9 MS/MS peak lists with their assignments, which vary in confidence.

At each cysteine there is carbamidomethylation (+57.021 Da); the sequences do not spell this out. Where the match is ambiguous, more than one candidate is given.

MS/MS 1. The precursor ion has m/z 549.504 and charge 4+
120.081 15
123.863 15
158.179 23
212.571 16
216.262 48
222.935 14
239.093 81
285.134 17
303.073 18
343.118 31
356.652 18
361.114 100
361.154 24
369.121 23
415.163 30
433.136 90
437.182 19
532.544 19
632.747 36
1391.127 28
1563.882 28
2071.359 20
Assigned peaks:
| m/z | ion |
|---|---|
| 437.182 | y(3) +DM(ox)R |
| 285.134 | b(2) +HF |
| 120.081 | imm(F) |
Peptide candidates: {"HFVLDECDKMLEQLDM(ox)R": "low"}

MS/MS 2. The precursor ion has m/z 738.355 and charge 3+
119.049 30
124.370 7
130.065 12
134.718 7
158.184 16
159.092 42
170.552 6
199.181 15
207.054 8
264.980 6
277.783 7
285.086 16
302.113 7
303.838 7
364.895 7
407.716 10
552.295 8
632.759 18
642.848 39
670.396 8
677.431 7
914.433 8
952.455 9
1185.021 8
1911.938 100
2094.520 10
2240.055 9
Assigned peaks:
| m/z | ion |
|---|---|
| 642.848 | y(10)²⁺ |
| 1911.938 | y(16) |
| 302.113 | b(2) +WD |
| 159.092 | imm(W) |
Peptide candidates: {"WDPTANEDPEWILVEKDR": "low"}

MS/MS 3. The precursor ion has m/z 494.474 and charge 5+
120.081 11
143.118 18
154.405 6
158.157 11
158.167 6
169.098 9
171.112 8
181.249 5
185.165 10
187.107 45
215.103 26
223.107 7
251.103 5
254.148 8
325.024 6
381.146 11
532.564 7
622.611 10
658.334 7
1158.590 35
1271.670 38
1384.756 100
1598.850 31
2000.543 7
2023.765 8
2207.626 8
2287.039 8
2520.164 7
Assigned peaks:
| m/z | ion |
|---|---|
| 1158.590 | y(9) |
| 1271.670 | y(10) +L |
| 1384.756 | y(11) +I |
| 1598.850 | y(13) +DV |
| 658.334 | b(7) |
| 143.118 | internal GL-CO |
| 171.112 | internal GL |
| 187.107 | internal VD-CO |
| 215.103 | internal VD |
Peptide candidates: {"VTGLTEGLVDVILYHQPDDKKK": "low"}

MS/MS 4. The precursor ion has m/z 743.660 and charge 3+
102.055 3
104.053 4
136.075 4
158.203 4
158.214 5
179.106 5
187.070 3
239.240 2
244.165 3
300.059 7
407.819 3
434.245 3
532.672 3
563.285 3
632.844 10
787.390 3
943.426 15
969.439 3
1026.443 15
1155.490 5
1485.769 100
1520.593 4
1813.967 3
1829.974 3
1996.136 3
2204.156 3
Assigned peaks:
| m/z | ion |
|---|---|
| 434.245 | y(3) +TWK |
| 563.285 | y(4) +E |
| 969.439 | y(7) +DYQ |
| 1026.443 | y(8) +G |
| 1155.490 | y(9) +E |
| 187.070 | b(2) +DA |
| 943.426 | b(8) |
| 1520.593 | b(13)-H2O |
| 102.055 | imm(E) |
| 104.053 | imm(M) |
| 136.075 | imm(Y) |
Peptide candidates: {"DALQKEEEMEGDYQETWK": "fairly high"}

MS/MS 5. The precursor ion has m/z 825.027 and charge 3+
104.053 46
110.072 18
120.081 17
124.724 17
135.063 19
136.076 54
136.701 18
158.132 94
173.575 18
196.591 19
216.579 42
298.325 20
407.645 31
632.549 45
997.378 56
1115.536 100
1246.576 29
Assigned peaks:
| m/z | ion |
|---|---|
| 1115.536 | y(10) |
| 1246.576 | y(11) +M |
| 997.378 | b(9) |
| 104.053 | imm(M) |
| 120.081 | imm(F) |
| 136.076 | imm(Y) |
Peptide candidates: {"CCANLTGGYMVMGDSFNTSLFK": "low"}

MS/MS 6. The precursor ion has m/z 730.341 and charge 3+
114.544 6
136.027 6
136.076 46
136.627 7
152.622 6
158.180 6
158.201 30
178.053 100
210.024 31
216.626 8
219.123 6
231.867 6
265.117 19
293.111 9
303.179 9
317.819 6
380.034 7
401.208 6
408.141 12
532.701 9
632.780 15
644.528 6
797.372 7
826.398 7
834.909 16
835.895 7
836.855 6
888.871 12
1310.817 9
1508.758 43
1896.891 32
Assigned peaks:
| m/z | ion |
|---|---|
| 1508.758 | y(13) |
| 834.909 | y(14)²⁺ +C |
| 1896.891 | y(16) +DI |
| 293.111 | b(2) +YE |
| 408.141 | b(3) +D |
| 826.398 | y(14)-NH3²⁺ |
| 265.117 | a(2) |
| 136.076 | imm(Y) |
Peptide candidates: {"YEDICPSTHNMDVPNIKR": "low"}

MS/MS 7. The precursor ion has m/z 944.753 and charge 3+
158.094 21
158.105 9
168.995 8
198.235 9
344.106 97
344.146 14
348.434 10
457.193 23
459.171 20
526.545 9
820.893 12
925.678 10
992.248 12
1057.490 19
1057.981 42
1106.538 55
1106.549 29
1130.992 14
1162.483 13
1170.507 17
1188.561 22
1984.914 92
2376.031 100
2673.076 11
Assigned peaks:
| m/z | ion |
|---|---|
| 1106.549 | y(9) |
| 820.893 | y(15)²⁺ |
| 1984.914 | y(19) |
| 1057.490 | y(20)²⁺ +E |
| 2376.031 | y(22) +DF |
| 344.106 | b(3) +(ac)-ADD |
| 457.193 | b(4) +L |
| 344.146 | internal DDL |
| 459.171 | internal DDLD |
Peptide candidates: {"(ac)-ADDLDFETGDAGASATFPM(ox)QCSALRK": "low"}

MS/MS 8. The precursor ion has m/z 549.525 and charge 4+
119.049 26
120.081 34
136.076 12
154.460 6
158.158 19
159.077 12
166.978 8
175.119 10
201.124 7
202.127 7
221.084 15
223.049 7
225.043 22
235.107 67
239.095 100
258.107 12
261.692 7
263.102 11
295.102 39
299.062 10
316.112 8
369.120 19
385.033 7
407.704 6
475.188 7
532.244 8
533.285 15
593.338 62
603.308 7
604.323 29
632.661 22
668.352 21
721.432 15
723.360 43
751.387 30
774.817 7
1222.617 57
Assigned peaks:
| m/z | ion |
|---|---|
| 175.119 | y(1) +R |
| 593.338 | y(5) |
| 721.432 | y(6) +K |
| 1222.617 | y(10) |
| 668.352 | y(11)²⁺ +L |
| 532.244 | b(5) |
| 258.107 | internal AAD |
| 316.112 | internal GEE |
| 136.076 | imm(Y) |
Peptide candidates: {"MATEVAADALGEEWKGYVVR": "fairly high"}

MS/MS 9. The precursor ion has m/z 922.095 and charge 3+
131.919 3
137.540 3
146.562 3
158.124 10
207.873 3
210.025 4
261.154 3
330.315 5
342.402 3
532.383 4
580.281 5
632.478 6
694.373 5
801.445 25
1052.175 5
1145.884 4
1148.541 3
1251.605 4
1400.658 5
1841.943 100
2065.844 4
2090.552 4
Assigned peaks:
| m/z | ion |
|---|---|
| 261.154 | y(2) +NK |
| 801.445 | y(7) |
| 1400.658 | y(13) |
Peptide candidates: {"CFNEIQGESVSLGDDPSQPQTTINK": "low"}

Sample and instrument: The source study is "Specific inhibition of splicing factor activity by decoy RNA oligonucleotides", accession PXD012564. Species: Homo sapiens. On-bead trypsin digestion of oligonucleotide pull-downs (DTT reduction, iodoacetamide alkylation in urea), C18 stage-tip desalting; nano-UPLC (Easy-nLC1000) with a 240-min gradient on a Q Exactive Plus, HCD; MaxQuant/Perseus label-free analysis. Proteolysis: trypsin. Fragment m/z values are singly charged equivalents where a charge could be assigned, and as recorded otherwise.